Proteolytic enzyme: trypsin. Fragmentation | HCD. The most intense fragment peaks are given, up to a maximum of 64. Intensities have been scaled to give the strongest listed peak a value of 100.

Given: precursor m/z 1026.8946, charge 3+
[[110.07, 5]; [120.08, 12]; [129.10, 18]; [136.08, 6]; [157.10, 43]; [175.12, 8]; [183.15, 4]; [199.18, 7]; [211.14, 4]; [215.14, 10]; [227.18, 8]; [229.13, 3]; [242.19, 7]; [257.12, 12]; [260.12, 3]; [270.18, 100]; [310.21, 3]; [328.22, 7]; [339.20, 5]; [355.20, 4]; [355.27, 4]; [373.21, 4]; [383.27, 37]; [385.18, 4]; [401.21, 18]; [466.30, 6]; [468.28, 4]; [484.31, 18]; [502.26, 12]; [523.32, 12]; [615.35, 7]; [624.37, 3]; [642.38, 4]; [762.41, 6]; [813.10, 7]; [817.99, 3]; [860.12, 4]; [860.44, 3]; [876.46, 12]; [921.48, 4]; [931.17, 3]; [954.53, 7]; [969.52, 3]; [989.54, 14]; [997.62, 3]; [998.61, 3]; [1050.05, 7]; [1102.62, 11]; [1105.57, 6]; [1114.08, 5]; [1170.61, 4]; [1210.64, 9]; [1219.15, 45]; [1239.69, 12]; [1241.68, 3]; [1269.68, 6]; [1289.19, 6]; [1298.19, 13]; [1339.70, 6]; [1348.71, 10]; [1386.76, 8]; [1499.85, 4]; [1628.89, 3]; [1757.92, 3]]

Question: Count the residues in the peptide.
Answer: Residues: 26.

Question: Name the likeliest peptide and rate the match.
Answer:
1. (+43.01)-LLLTGTPLQNNLEELFHLLNFLTPER: 99%

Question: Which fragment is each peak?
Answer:
| m/z | ion |
|---|---|
| 270.18 | b2 |
| 1219.15 | y20 2+ |
| 157.10 | b1 |
| 383.27 | b3 |
| 129.10 | a1 |
| 401.21 | y3 |
| 484.31 | b4 |
| 989.54 | y8 |
| 1298.19 | y22 2+ |
| 502.26 | y4 |
| 1239.69 | y10 |
| 876.46 | y7 |
| 523.32 | b5-H2O |
| 120.08 | imm. F |
| 1102.62 | y9 |
| 215.14 | LT internal |
| 1348.71 | y23 2+ |
| 1210.64 | y20-NH3 2+ |
| 227.18 | LL internal |
| 1386.76 | y11 |
| 175.12 | y1 |
| 199.18 | LL-CO internal |
| 328.22 | LLT internal |
| 1050.05 | y17 2+ |
| 242.19 | a2 |
| 615.35 | y5 |
| 1339.70 | y23-H2O 2+ |
| 1289.19 | b22 2+ |
| 1105.57 | y18-NH3 2+ |
| 762.41 | y6 |
| 466.30 | b4-H2O |
| 1269.68 | y21 2+ |
| 1114.08 | y18 2+ |
| 110.07 | imm. H |
| 339.20 | PLQ internal |
| 642.38 | b6 |
| 1499.85 | y12 |
| 183.15 | PL-CO internal |
| 373.21 | LTGT internal |
| 211.14 | PL internal |
| 1170.61 | y19 2+ |
| 355.27 | a3 |
| 1628.89 | y13 |
| 624.37 | b6-H2O |
| 1757.92 | y14 |
| 310.21 | LLT-H2O internal |
| 260.12 | TGT internal |

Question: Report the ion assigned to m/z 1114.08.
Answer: m/z 1114.08 is due to y18 2+, that is, the last 18 residues (QNNLEELFHLLNFLTPER), charge 2+.